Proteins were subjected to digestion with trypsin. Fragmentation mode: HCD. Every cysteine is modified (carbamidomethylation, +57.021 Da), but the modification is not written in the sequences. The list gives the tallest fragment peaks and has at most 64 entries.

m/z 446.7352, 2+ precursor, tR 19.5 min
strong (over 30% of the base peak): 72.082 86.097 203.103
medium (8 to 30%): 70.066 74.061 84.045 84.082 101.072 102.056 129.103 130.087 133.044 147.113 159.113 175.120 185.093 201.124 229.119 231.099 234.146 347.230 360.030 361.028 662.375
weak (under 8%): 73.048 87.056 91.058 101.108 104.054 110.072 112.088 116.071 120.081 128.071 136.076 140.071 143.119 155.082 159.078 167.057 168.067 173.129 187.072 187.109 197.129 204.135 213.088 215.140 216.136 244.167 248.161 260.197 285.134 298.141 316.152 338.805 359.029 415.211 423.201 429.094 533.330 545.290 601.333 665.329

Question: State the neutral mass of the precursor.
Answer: 891.456 Da, obtained as 2 × (m/z − 1.00728).

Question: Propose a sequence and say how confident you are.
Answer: TEESVISK
Confidence in the match: secure

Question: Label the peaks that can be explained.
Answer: [(72.08, "Imm-V"), (74.06, "a1"), (84.05, "Imm-E-H2O"), (84.08, "Imm-K-NH3"), (86.10, "Imm-L/I"), (101.11, "Imm-K"), (102.06, "Imm-E"), (129.10, "y1-H2O"), (130.09, "y1-NH3"), (147.11, "y1"), (159.11, "internal SV-CO"), (173.13, "internal IS-CO"), (187.11, "internal SV"), (201.12, "internal IS"), (203.10, "a2"), (213.09, "b2-H2O"), (215.14, "y4-NH3++"), (216.14, "y2-H2O"), (231.10, "b2"), (234.15, "y2"), (298.14, "internal ESV-H2O"), (316.15, "internal ESV"), (347.23, "y3"), (533.33, "y5"), (662.38, "y6")]

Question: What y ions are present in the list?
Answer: y1, y2, y3, y5 and y6.

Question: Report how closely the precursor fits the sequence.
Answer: Theoretical m/z = 446.7347, thus error = +1.0 ppm.